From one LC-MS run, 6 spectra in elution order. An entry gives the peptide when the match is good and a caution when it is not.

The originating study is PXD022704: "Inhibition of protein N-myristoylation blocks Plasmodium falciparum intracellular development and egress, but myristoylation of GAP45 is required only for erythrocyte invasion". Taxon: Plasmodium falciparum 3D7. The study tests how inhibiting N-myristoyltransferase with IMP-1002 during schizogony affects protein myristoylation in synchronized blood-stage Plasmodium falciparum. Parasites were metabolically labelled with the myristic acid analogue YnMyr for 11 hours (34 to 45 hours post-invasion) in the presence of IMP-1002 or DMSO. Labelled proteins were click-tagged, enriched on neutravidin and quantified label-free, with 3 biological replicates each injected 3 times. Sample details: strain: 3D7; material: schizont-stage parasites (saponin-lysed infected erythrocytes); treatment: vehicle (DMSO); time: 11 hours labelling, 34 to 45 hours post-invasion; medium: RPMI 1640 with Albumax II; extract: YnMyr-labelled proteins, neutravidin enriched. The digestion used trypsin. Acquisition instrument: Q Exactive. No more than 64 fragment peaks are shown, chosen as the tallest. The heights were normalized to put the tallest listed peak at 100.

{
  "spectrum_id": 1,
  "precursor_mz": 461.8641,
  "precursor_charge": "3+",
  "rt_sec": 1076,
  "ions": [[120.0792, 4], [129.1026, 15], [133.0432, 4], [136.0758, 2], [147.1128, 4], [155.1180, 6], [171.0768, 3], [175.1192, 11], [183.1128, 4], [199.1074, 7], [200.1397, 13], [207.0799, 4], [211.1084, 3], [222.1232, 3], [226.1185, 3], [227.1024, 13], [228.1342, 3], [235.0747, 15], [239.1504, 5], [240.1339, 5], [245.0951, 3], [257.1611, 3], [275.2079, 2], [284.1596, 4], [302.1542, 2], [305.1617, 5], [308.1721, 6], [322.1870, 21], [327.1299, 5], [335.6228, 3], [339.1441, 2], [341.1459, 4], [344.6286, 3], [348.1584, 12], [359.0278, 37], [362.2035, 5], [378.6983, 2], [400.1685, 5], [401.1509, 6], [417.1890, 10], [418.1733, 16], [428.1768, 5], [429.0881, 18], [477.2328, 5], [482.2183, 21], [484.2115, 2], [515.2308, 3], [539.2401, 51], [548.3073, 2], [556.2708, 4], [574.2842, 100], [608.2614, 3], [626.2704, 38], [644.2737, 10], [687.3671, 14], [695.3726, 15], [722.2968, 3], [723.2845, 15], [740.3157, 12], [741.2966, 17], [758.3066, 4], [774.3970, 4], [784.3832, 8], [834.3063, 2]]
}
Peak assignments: 175.1192 [y1 +R], 322.1870 [y2 +F], 482.2183 [y3 +C(cam)], 539.2401 [y4 +G], 626.2704 [y5 +S], 740.3157 [y6 +N], 418.1733 [b3 +KQ(deam)C(cam)], 515.2308 [b4 +P], 644.2737 [b5 +E], 758.3066 [b6 +N], 305.1617 [y2-NH3], 608.2614 [y5-H2O], 722.2968 [y6-H2O], 723.2845 [y6-NH3], 240.1339 [b2-H2O], 400.1685 [b3-H2O], 401.1509 [b3-NH3], 741.2966 [b6-NH3], 341.1459 [int PEN], 428.1768 [int PENS], 120.0792 [F immonium], 133.0432 [C(cam) immonium]
Top hit: KQ(deam)C(cam)PENSGC(cam)FR (prob. 65%); alternatively KQC(cam)PEN(deam)SGC(cam)FR (prob. 10%)
Too few site-determining ions to place the modification firmly.

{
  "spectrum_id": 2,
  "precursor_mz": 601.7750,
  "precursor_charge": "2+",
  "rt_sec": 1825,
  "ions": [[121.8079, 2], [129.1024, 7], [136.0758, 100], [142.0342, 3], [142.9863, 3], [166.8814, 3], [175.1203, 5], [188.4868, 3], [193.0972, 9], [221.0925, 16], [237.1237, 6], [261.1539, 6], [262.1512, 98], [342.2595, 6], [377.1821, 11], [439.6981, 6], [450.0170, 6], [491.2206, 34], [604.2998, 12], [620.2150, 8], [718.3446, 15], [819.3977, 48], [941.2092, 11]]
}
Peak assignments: 175.1203 [y1 +R], 262.1512 [y2 +S], 377.1821 [y3 +N(deam)], 491.2206 [y4 +N], 604.2998 [y5 +I], 718.3446 [y6 +N], 819.3977 [y7 +T], 221.0925 [b2 +YG], 193.0972 [a2], 136.0758 [Y immonium]
Top hit: YGYTNINN(deam)SR (prob. 99%)
Stretches of unproven order: Y1-G2

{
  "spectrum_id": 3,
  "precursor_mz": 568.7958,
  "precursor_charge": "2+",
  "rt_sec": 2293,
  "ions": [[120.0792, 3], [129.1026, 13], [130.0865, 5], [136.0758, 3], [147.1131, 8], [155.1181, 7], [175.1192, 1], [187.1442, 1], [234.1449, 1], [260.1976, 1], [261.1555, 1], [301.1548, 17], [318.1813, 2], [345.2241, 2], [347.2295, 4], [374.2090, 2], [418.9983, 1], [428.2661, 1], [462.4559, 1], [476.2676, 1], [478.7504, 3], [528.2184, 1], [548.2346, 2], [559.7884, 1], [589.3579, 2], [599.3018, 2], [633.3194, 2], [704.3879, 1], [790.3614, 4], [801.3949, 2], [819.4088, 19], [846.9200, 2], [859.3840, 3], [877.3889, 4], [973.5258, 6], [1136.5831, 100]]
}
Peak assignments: 147.1131 [y1 +K], 260.1976 [y2 +I], 347.2295 [y3 +S], 476.2676 [y4 +E], 589.3579 [y5 +L], 704.3879 [y6 +D], 819.4088 [y7 +D], 318.1813 [b2 +(+26)-YK], 548.2346 [b4 +DD], 790.3614 [b6 +LE], 877.3889 [b7 +S], 129.1026 [y1-H2O], 130.0865 [y1-NH3], 801.3949 [y7-H2O], 301.1548 [b2-NH3], 859.3840 [b7-H2O], 559.7884 [p-H2O(2+)], 1136.5831 [p], 136.0758 [Y immonium]
Top hit: (+26)-YKDDLESIK (prob. 65%)

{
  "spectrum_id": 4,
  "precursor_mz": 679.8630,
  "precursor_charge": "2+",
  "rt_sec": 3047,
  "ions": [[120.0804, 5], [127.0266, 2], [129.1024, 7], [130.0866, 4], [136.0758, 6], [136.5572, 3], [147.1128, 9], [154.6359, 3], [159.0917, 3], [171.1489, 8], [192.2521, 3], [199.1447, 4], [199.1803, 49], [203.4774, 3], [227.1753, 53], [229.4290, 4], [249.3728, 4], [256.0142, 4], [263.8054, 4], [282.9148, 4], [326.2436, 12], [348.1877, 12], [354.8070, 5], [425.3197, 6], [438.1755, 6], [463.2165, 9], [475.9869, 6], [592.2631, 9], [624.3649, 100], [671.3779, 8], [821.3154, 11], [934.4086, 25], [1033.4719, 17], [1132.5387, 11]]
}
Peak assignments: 147.1128 [y1 +K], 348.1877 [y3 +NS], 463.2165 [y4 +N(deam)], 592.2631 [y5 +E], 821.3154 [y7 +ND], 934.4086 [y8 +L], 1033.4719 [y9 +V], 1132.5387 [y10 +V], 227.1753 [b2 +LI], 326.2436 [b3 +V], 425.3197 [b4 +V], 129.1024 [y1-H2O], 130.0866 [y1-NH3], 199.1803 [a2], 171.1489 [int VV-CO], 199.1447 [int VV]
Top hit: LIVVLNDEN(deam)NSK (prob. 95%)
Stretches of unproven order: N6-D7, N10-S11

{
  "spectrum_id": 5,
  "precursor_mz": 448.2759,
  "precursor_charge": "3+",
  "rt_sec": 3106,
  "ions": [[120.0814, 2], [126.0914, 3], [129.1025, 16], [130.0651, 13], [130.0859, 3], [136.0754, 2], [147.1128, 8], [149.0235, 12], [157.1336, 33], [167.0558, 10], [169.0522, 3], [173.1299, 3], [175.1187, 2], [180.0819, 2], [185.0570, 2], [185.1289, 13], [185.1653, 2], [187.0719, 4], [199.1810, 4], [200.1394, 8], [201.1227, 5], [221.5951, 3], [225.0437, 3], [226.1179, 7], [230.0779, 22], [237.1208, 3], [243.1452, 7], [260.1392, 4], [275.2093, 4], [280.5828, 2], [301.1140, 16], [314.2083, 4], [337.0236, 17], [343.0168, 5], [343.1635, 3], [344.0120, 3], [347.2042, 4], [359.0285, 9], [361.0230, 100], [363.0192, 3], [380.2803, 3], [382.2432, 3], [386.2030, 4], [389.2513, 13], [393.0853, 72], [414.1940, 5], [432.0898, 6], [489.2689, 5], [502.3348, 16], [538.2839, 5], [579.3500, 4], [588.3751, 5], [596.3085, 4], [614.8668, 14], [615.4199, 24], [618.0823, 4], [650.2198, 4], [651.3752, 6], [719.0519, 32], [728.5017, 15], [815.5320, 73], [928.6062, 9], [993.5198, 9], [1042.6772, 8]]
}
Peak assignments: 147.1128 [y1 +K], 275.2093 [y2 +K], 389.2513 [y3 +N], 502.3348 [y4 +L], 615.4199 [y5 +L], 728.5017 [y6 +L], 815.5320 [y7 +S], 579.3500 [y10(2+) +DNI], 614.8668 [y11(2+) +A], 185.1289 [b2 +LA], 414.1940 [b4 +DN], 129.1025 [y1-H2O], 130.0859 [y1-NH3], 596.3085 [b6-H2O], 157.1336 [a2], 386.2030 [a4], 301.1140 [int ADN], 314.2083 [int ISL], 343.1635 [int DNI]
Top hit: LADNISLLLNKK isolated at M+1 (prob. 99%)
Stretches of unproven order: D3-N4

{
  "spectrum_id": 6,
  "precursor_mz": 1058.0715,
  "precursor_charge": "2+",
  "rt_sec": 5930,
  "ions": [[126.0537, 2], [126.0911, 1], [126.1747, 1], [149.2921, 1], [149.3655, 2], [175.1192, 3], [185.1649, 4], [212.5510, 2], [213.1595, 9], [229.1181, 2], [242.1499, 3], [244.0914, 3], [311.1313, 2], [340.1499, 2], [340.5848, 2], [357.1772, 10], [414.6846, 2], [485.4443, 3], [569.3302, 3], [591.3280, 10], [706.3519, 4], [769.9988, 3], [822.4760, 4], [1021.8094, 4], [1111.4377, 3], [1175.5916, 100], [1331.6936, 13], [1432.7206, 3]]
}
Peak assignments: 175.1192 [y1 +R], 591.3280 [y5], 706.3519 [y6 +D], 1175.5916 [y10], 1331.6936 [y12 +GV], 1432.7206 [y13 +T], 213.1595 [b2 +VL], 569.3302 [b5 +LQD], 822.4760 [b8-H2O], 185.1649 [a2], 229.1181 [int DL], 242.1499 [int LQ], 244.0914 [int QD], 357.1772 [int LQD]
Top hit: VLLQDLTGVPC(cam)IVDLATMR isolated at M+1 (prob. 90%)
Stretches of unproven order: V1-L2, L3-D5, G8-V9, P10-V13, L15-M18